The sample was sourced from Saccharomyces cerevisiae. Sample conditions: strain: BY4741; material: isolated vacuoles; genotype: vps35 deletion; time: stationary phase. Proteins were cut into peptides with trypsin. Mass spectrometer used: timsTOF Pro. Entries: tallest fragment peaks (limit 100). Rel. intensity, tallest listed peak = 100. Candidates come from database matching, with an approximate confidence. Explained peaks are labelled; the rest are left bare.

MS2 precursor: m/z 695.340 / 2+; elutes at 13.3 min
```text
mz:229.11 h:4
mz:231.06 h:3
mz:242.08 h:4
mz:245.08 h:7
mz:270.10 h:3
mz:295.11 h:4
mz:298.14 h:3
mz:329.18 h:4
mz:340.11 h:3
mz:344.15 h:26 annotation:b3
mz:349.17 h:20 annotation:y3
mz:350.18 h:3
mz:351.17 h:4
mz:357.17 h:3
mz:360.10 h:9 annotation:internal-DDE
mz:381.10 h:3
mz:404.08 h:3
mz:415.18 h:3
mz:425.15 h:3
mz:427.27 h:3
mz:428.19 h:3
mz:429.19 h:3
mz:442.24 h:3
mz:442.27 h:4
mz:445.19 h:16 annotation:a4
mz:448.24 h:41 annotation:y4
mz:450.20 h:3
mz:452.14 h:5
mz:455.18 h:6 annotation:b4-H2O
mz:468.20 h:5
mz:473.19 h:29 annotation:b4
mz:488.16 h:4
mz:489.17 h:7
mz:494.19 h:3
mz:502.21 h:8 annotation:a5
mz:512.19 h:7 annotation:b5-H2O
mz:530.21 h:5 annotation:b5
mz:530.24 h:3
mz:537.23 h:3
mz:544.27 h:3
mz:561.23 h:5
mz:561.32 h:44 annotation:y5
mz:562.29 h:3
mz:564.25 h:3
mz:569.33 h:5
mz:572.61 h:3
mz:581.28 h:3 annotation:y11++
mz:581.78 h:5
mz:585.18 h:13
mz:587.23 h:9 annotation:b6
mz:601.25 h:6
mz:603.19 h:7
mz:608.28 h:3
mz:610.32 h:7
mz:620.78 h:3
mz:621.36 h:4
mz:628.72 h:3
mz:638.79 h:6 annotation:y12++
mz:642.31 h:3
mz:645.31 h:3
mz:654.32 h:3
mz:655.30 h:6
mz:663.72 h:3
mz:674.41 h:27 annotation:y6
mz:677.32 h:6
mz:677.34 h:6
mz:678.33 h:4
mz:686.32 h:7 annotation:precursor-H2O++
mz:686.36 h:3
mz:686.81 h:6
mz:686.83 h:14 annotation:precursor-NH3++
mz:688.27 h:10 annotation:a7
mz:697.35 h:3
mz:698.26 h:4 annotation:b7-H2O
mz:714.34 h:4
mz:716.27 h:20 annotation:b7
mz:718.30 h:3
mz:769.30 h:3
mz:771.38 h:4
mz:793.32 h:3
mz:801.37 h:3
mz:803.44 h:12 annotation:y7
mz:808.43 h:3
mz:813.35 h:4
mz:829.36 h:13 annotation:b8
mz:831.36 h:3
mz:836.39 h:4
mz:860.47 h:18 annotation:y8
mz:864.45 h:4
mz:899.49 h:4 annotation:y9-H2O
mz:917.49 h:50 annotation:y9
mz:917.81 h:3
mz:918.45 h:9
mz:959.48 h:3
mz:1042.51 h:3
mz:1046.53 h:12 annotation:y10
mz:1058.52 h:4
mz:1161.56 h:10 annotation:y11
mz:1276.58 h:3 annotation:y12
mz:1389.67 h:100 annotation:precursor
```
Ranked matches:
1) LDDEGGEIIVSDK: firm
Calculated monoisotopic mass: 1388.6671 Da
Explained intensity: 65%
Bond coverage: 10 of 12
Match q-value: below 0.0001
Source protein: Sporulation protein RMD1 (RMD1, Q03441)
Residues: 189-201
Observed mass: 1388.665 Da
Stretches of unproven order: S11-K13